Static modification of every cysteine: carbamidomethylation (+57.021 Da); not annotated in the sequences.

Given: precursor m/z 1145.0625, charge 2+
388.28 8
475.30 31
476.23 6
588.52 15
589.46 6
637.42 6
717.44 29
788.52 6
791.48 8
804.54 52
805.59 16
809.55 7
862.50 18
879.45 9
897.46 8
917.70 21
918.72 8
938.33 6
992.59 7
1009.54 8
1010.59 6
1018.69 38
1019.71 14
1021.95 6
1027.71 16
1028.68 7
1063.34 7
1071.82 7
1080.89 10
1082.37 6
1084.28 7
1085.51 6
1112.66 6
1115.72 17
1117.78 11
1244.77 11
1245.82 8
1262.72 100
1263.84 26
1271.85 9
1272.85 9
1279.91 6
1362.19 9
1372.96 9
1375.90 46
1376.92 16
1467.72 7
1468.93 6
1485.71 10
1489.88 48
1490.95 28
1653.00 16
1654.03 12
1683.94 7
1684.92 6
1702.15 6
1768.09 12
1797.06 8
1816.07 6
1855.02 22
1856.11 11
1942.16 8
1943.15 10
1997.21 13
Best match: FSISSDYNLEDTLSELSIQK - 99%
Modified residues: none; Theoretical neutral mass: 2288.1060 Da; Share of listed intensity explained: 79%; Backbone bonds with an ion: 15 of 19; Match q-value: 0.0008; Measured neutral mass: 2288.110 Da
Ions assigned:
388.28 y3
475.30 y4
476.23 y4 iso1
588.52 y5
589.46 y5 iso1
637.42 b6
717.44 y6
804.54 y7
805.59 y7 iso1
897.46 b8-NH3
917.70 y8
918.72 y8 iso1
1009.54 b9-H2O
1018.69 y9
1019.71 y9 iso1
1027.71 b9
1028.68 b9 iso1
1071.82 y19^2+
1115.72 y10-H2O
1244.77 y11-H2O
1262.72 y11
1263.84 y11 iso1
1271.85 b11
1272.85 b11 iso1
1375.90 y12
1376.92 y12 iso1
1467.72 b13-H2O
1485.71 b13
1489.88 y13
1490.95 y13 iso1
1653.00 y14
1654.03 y14 iso1
1683.94 b15-H2O
1768.09 y15
1797.06 b16-H2O
1855.02 y16
1856.11 y16 iso1
1942.16 y17
1943.15 y17 iso1

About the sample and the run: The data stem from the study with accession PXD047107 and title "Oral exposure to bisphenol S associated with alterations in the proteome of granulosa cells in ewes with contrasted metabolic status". This sample is of Ovis aries origin. Recorded for this sample: strain: Ile-de-France; material: granulosa cells from preovulatory follicles; fraction: gel band 2. Peptides were generated by digestion with trypsin. Acquisition instrument: LTQ Orbitrap Velos. Fragment m/z values are accurate only to about 0.5.